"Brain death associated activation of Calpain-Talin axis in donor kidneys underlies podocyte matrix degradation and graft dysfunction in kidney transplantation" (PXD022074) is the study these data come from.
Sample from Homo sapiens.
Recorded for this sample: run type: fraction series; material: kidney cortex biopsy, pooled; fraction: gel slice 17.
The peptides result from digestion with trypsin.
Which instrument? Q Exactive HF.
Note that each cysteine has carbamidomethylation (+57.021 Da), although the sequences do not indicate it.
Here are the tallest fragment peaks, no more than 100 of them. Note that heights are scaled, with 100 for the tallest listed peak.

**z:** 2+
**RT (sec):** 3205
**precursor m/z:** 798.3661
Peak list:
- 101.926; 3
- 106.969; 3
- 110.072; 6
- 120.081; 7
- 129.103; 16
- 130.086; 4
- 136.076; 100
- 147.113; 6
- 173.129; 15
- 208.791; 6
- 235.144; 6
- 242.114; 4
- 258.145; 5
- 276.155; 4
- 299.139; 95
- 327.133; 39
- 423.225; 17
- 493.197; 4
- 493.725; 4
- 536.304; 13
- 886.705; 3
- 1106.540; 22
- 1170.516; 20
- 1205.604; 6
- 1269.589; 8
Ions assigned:
| m/z | ion |
|---|---|
| 147.113 | y1 +K |
| 276.155 | y2 +E |
| 423.225 | y3 +F |
| 536.304 | y4 +L |
| 1170.516 | y10 |
| 1269.589 | y11 +V |
| 327.133 | b2 +YY |
| 129.103 | y1-18 |
| 130.086 | y1-17 |
| 258.145 | y2-18 |
| 1106.540 | y10-64 |
| 1205.604 | y11-64 |
| 299.139 | a2 |
| 120.081 | immonium F |
| 136.076 | immonium Y |
Likeliest peptide: YYVGDTM[Oxidation]DVLFEK (99%)
PTMs: oxidation on M7; Theoretical neutral mass: 1594.7225 Da; Precursor error: -3.0 ppm; Matched intensity: 87%; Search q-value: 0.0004; From protein: 3-hydroxyanthranilate 3,4-dioxygenase (HAAO, P46952); Protein positions: 118-130; Protein's organism: Homo sapiens; Precursor neutral mass: 1594.718 Da